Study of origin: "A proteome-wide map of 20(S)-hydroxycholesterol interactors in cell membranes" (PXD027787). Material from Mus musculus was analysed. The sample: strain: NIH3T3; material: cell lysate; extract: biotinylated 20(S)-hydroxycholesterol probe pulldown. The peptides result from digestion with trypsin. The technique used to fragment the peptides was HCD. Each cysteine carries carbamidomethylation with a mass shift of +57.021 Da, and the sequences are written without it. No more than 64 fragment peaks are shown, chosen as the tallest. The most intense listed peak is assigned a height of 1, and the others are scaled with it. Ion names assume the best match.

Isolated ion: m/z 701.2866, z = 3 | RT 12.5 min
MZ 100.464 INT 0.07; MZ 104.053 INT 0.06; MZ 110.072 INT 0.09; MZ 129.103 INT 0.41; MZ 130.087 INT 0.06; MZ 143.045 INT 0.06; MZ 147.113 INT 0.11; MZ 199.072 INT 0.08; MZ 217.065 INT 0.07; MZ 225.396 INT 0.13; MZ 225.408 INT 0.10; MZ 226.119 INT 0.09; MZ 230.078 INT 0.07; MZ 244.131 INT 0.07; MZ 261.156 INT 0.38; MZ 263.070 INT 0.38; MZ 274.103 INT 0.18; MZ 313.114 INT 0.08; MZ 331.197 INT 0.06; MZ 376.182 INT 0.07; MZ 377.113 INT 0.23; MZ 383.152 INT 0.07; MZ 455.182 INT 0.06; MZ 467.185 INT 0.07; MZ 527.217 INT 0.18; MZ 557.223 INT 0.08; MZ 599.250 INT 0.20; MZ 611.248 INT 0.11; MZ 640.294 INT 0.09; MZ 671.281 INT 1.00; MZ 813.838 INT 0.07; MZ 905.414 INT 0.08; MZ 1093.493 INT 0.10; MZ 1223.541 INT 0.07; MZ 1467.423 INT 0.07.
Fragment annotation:
| m/z | ion |
|---|---|
| 147.11 | y1 +K |
| 261.16 | y2 +N |
| 376.18 | y3 +D |
| 640.29 | y5 +TY |
| 905.41 | y7 +HQ |
| 1093.49 | y9 +TS |
| 813.84 | y14²⁺ |
| 263.07 | b2 +M(+15.99)D |
| 377.11 | b3 +N |
| 129.10 | y1-H2O |
| 130.09 | y1-NH3 |
| 244.13 | y2-NH3 |
| 199.07 | b2-CH4SO |
| 313.11 | b3-CH4SO |
| 274.10 | internal TDG |
| 104.05 | imm(M) |
| 110.07 | imm(H) |
Best match: M(+15.99)DNVTDGMETSHQTYDNK
ID confidence: high
Modified residues: oxidation on M1; Molecular formula: C83H128N24O36S2; Theoretical neutral mass: 2100.8364 Da; Mass error: +0.7 ppm; Matched intensity: 50%; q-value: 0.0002; Observed mass: 2100.838 Da; Order not fixed by the main ion series: M1-D2, T5-E9, T10-S11, H12-Q13, T14-Y15